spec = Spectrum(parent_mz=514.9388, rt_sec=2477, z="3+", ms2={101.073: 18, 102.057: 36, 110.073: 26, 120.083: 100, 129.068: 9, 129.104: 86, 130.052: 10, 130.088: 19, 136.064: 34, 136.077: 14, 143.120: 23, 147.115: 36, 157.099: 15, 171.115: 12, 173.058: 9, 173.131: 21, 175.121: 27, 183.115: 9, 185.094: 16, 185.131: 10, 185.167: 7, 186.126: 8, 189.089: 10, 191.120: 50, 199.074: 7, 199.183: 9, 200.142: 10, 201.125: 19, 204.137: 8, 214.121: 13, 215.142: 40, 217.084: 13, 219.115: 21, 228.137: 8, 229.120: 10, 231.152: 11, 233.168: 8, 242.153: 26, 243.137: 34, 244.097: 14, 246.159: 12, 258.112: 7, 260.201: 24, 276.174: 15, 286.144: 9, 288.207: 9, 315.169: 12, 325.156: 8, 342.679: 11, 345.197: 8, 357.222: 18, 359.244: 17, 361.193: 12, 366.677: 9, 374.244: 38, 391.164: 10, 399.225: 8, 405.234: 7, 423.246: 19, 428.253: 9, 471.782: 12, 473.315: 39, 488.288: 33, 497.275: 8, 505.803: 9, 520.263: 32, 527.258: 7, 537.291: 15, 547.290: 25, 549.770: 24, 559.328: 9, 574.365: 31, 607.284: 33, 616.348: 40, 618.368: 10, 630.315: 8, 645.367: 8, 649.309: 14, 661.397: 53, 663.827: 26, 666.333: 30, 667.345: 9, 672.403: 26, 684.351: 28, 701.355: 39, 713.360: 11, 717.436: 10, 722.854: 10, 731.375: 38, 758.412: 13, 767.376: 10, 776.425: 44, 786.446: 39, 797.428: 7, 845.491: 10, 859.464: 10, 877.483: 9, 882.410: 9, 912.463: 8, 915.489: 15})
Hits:
1. KFFNETDSTVNLK (prob. 0.99)
Modifications: none; Chemical formula: C69H107N17O23; Calculated mass: 1541.7726 Da; Mass error: +14.2 ppm; Explained intensity: 38%; Bonds covered: 11 of 12; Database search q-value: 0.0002
Fragment assignments:
- F immonium, 120.083
- y1-H2O, 129.104
- y6, 661.397
- y7, 776.425
- y4, 473.315
- y3, 374.244
- y1, 147.115
- E immonium, 102.057
- b4-NH3, 520.263
- y5, 574.365
- b5, 666.333
- y2, 260.201
- b3, 423.246
- y1-NH3, 130.088
- y3-NH3, 357.222
- b2, 276.174
- b4, 537.291
- b5-NH3, 649.309
- y7-H2O, 758.412
- int. TVN, 315.169
- int. FNE, 391.164
- b6, 767.376
- y8-H2O, 859.464
- int. TVNL, 428.253
- b7, 882.410
- b5-NH3²⁺, 325.156
- b3-H2O, 405.234

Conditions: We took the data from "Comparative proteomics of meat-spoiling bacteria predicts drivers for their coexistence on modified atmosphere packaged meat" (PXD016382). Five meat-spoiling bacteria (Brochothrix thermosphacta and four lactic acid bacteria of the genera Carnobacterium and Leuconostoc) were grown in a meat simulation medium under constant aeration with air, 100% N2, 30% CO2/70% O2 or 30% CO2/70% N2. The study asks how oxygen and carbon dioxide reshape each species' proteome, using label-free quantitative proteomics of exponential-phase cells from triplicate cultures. The sample: material: bacterial cells; medium: meat simulation medium; time: exponential growth phase. Peptides were generated by digestion with trypsin. The instrument in this experiment was Q Exactive HF-X; ions were fragmented by HCD.